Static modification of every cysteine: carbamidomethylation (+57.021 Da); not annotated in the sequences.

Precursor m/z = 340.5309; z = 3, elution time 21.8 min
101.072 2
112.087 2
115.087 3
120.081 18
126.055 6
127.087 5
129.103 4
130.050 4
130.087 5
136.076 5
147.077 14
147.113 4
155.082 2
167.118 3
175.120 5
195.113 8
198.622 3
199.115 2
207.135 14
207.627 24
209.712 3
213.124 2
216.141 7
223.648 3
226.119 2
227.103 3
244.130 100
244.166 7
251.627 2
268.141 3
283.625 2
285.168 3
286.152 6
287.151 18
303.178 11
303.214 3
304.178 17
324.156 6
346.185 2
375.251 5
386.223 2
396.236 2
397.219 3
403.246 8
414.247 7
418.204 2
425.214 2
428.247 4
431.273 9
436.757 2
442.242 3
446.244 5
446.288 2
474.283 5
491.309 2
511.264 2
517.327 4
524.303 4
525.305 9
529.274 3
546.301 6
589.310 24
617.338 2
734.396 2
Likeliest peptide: FRVADQRK
Certainty: confident
Modified residues: none
Monoisotopic mass: 1018.5672 Da
Matched intensity: 43%
Cleavages seen: 7 of 7
Protein: Cytochrome c oxidase subunit 6C (COX6C, P09669)
Residues: 39-46
Protein's organism: Homo sapiens
Order taken from the database: none
Interpreted peaks:
101.072: immonium Q
112.087: immonium R-NH3
120.081: immonium F
129.103: y1-H2O
130.087: y1-NH3
147.113: y1
207.627: y3-NH3++
216.141: y3++
286.152: b5-H2O++
287.151: b2-NH3
303.214: y2
304.178: b2
375.251: a3
386.223: b3-NH3
403.246: b3
414.247: y3-NH3
428.247: y7-NH3++
431.273: y3
436.757: y7++
442.242: internal RVAD
446.288: a4
474.283: b4
529.274: y4-NH3
546.301: y4
589.310: b5
617.338: y5

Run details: Material from Homo sapiens was analysed. Sample details: material: stimulated saliva; extract: LysC and trypsin digest; method: nano-LC C18 reversed phase, Q Exactive HF, top12 DDA HCD. Proteins were digested with trypsin. Fragment ions were generated by HCD.